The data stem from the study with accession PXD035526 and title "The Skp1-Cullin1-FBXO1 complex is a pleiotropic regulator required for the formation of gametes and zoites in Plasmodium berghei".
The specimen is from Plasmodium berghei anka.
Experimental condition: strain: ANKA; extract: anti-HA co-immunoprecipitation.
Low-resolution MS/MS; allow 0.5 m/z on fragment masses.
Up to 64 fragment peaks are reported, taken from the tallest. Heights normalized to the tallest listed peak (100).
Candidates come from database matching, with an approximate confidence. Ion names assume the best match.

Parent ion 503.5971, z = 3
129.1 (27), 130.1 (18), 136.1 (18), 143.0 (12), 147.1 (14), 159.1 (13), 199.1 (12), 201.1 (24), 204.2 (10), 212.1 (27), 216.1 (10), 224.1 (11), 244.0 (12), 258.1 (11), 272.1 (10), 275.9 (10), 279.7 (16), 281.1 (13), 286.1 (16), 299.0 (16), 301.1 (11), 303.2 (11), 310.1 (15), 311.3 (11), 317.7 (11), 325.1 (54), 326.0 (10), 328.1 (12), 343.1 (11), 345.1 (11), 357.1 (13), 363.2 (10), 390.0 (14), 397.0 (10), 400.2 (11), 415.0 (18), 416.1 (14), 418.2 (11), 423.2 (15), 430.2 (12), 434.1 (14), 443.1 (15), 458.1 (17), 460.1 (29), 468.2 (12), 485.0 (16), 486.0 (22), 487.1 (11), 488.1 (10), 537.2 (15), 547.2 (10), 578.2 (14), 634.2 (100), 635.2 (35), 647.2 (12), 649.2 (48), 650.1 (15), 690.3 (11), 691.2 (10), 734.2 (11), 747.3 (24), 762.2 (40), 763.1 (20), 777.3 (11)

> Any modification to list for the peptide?
Yes. What should be reported: carbamidomethylation on C5.

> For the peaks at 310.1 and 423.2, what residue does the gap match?
Gap: 113.1 | Match: leucine or isoleucine (L/I) | Residue mass: 113.1

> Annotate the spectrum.
y1 (147.1); y2 (310.1); y3 (423.2); y4 (537.2); y5 (634.2); y11^2+ (647.2); b2 (216.1); b3 (303.2); b4 (418.2); b5 (578.2); b6 (649.2); b6^2+ (325.1); b7 (762.2); y5 iso1 (635.2); b6 iso1 (650.1); b7 iso1 (763.1)

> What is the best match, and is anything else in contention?
SKSDC(cam)AIIPNLYK (99%)

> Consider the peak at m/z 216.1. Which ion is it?
m/z 216.1 represents b2, namely the first 2 residues (SK), charge 1+.

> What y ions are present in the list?
y1, y2, y3, y4, y5 and y11.

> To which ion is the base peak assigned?
Assignment for m/z 634.2: y5, i.e. the last 5 residues (PNLYK), charge 1+.